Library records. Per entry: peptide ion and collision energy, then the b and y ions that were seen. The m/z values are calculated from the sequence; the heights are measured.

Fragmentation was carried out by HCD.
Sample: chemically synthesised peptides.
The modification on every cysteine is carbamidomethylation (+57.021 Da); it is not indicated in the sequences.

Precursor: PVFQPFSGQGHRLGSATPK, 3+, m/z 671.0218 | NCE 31
147.11 , 3 "y1"
197.13 , 41 "b2"
244.17 , 27 "y2"
344.20 , 15 "b3"
472.26 , 12 "b4"
560.30 , 1 "y6"
604.83 , 2 "y12++"
648.34 , 7 "y13++"
673.39 , 1 "y7"
721.88 , 8 "y14++"
770.40 , 100 "y15++"
829.49 , 2 "y8"
834.43 , 5 "y16++"
884.45 , 3 "b17++"
907.97 , 27 "y17++"
957.50 , 5 "y18++"
1023.57 , 2 "y10"
1208.65 , 2 "y12"
1295.68 , 2 "y13"
1539.80 , 2 "y15"

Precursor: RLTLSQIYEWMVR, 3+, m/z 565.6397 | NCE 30
175.12 , 13 "y1"
274.19 , 9 "y2"
286.18 , 1 "b5++"
350.21 , 1 "b6++"
371.24 , 6 "b3"
405.23 , 20 "y3"
406.75 , 2 "b7++"
442.21 , 2 "y6++"
484.32 , 19 "b4"
571.36 , 14 "b5"
591.31 , 61 "y4"
699.41 , 100 "b6"
720.35 , 59 "y5"
812.50 , 43 "b7"
883.41 , 88 "y6"
975.56 , 7 "b8"
996.50 , 16 "y7"
1104.60 , 10 "b9"

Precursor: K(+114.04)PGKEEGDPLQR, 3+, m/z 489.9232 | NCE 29
175.12 , 10 "y1"
257.16 , 39 "y4++"
303.18 , 9 "y2"
314.67 , 2 "y5++"
327.68 , 2 "b5++"
340.20 , 9 "b2"
392.20 , 7 "b6++"
416.26 , 13 "y3"
420.71 , 3 "b7++"
478.23 , 43 "b8++"
513.31 , 100 "y4"
525.31 , 3 "b4"
526.75 , 2 "b9++"
536.28 , 5 "y9++"
564.79 , 16 "y10++"
613.31 , 78 "y11++"
628.34 , 9 "y5"
654.36 , 3 "b5"
685.36 , 18 "y6"
814.41 , 10 "y7"
840.42 , 3 "b7"
943.45 , 8 "y8"
955.45 , 10 "b8"

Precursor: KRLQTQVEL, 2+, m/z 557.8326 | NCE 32
132.10 , 24 "y1"
261.14 , 15 "y2"
263.68 , 6 "b4++"
285.20 , 8 "b2"
314.20 , 7 "b5++"
360.21 , 11 "y3"
378.23 , 45 "b6++"
427.76 , 52 "b7++"
492.29 , 53 "b8++"
526.35 , 36 "b4"
627.39 , 18 "b5"
755.45 , 100 "b6"
854.52 , 89 "b7"
983.56 , 37 "b8"

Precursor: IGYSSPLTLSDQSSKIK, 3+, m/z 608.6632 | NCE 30
147.11 , 12 "y1"
171.11 , 21 "b2"
334.18 , 4 "b3"
388.29 , 3 "y3"
446.74 , 3 "y8++"
475.32 , 2 "y4"
503.28 , 3 "y9++"
508.24 , 3 "b5"
553.81 , 6 "y10++"
562.36 , 7 "y5"
605.29 , 4 "b6"
610.35 , 3 "y11++"
658.87 , 100 "y12++"
690.41 , 11 "y6"
702.39 , 41 "y13++"
718.38 , 15 "b7"
745.91 , 37 "y14++"
805.44 , 17 "y7"
819.42 , 6 "b8"
827.44 , 27 "y15++"
855.95 , 87 "y16++"
892.47 , 44 "y8"
1005.56 , 26 "y9"
1106.61 , 31 "y10"
1219.69 , 6 "y11"
1316.74 , 21 "y12"
1403.77 , 2 "y13"

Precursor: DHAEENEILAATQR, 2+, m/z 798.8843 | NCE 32
175.12 , 18 "y1"
253.09 , 100 "b2"
324.13 , 35 "b3"
404.23 , 12 "y3"
453.17 , 17 "b4"
475.26 , 18 "y4"
546.30 , 22 "y5"
582.22 , 12 "b5"
659.38 , 21 "y6"
696.26 , 5 "b6"
772.47 , 20 "y7"
825.30 , 14 "b7"
901.51 , 13 "y8"
938.39 , 4 "b8"
1015.55 , 30 "y9"
1051.47 , 4 "b9"
1144.60 , 30 "y10"
1273.64 , 39 "y11"
1344.68 , 60 "y12"